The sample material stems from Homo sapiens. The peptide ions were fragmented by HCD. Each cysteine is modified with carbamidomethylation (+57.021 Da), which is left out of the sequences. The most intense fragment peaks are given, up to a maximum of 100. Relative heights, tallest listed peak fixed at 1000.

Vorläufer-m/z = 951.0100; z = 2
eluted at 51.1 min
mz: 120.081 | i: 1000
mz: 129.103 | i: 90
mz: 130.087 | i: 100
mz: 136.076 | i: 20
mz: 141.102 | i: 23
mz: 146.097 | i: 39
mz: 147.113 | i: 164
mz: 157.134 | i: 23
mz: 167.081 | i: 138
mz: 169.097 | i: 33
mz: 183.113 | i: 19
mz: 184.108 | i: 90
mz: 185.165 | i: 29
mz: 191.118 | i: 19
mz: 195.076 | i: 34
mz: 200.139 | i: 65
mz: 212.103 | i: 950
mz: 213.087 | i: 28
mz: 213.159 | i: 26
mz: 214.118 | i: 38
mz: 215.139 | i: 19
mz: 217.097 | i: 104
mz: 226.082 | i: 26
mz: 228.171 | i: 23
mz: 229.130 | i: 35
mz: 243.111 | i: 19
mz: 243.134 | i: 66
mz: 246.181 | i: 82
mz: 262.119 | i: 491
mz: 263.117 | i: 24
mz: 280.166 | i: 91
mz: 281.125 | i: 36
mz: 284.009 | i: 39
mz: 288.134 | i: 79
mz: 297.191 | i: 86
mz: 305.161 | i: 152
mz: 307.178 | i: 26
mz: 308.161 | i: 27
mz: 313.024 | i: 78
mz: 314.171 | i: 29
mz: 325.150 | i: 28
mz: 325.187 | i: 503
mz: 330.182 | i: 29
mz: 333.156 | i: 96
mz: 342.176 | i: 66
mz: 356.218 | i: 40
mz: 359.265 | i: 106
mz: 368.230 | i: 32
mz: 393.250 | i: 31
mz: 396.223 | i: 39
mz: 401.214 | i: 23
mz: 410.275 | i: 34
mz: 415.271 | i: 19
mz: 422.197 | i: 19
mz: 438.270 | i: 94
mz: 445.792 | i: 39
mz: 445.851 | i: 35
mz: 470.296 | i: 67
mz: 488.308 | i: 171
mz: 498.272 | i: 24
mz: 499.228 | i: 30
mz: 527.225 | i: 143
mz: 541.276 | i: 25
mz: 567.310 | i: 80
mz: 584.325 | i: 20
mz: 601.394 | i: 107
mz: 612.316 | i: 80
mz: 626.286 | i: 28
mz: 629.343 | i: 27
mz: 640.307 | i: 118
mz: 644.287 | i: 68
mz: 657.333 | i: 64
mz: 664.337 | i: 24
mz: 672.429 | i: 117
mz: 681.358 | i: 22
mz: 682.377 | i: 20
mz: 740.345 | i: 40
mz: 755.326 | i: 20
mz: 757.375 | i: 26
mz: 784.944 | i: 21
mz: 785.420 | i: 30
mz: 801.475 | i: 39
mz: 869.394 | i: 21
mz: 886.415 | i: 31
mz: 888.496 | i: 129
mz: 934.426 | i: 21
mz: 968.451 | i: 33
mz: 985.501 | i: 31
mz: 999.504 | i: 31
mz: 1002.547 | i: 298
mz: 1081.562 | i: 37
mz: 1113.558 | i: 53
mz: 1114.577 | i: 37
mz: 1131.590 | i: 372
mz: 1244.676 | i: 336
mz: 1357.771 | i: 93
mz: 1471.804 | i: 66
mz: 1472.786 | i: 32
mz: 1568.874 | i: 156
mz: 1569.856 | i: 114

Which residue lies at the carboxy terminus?
Lysine, written K.

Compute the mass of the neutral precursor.
The neutral mass is 1900.005 Da, from (m/z − 1.00728) × 2.

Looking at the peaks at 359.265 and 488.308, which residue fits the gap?
The separation is 129.043, consistent with glutamate (E) at residue mass 129.043.

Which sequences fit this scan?
GGFAPNILENSEALELVK
Confidence: 90%

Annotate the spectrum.
120.081: Imm-F
212.103: PN internal
325.187: PNI internal
262.119: b(3)
1131.590: y(10)
1244.676: y(11)
1002.547: y(9)
488.308: y(4)
147.113: y(1)
305.161: a(4)
527.225: b(6)-NH3
888.496: y(8)
640.307: b(7)-NH3
672.429: y(6)
601.394: y(5)
359.265: y(3)
130.087: y(1)-NH3
333.156: b(4)
438.270: PNIL internal
1357.771: y(12)
129.103: y(1)-H2O
184.108: PN-CO internal
246.181: y(2)
470.296: y(4)-H2O
1471.804: y(13)
243.134: LE internal
657.333: b(7)
356.218: ILE internal
396.223: APNI internal
801.475: y(7)
169.097: AP internal
314.171: EAL internal
185.165: LV-CO internal
629.343: a(7)
213.159: LV internal
228.171: y(2)-H2O
141.102: AP-CO internal
681.358: PNILEN internal
215.139: LE-CO internal

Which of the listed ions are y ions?
y1, y2, y3, y4, y5, y6, y7, y8, y9, y10, y11, y12 and y13.